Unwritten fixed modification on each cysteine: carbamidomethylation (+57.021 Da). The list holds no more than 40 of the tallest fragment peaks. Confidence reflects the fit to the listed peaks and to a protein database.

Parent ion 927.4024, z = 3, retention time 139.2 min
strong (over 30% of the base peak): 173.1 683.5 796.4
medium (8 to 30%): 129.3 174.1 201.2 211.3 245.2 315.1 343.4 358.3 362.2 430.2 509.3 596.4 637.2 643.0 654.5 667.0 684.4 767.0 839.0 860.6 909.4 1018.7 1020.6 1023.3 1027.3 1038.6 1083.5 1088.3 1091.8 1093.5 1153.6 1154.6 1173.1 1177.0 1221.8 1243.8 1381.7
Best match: SLNGEEDDES(ph)DQDLDEILSSFSKK - 99%
Modified residues: phosphorylation on S10; Elemental formula: C111H175N28O53P; Calculated monoisotopic mass: 2779.1597 Da; Precursor mass error: +9.2 ppm; Cleavages seen: 12 of 23; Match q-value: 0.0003; From protein: Kelch repeat-containing protein 3 (KEL3, Q08979); Species: Saccharomyces cerevisiae; Residues whose order the peaks leave open: S1-L2, G4-D7, D8-Q12, D13-L14, S22-K24
Fragment matches: 173.1 a2 | 201.2 b2 | 315.1 b3 | 362.2 y3 | 509.3 y4 | 596.4 y5 | 683.5 y6 | 684.4 y6 13C | 796.4 y7 | 909.4 y8 | 1018.7 y17^2+ | 1020.6 y9-H2O | 1038.6 y9 | 1091.8 y19-H3PO4^2+ | 1153.6 y10 | 1154.6 y10 13C | 1381.7 y12

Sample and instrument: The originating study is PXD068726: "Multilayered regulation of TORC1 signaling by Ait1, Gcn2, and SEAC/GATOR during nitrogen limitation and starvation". The sample originates from Saccharomyces cerevisiae. Cleaved with trypsin. Instrument = Orbitrap Fusion Lumos. Low-resolution MS/MS; allow 0.5 m/z on fragment masses.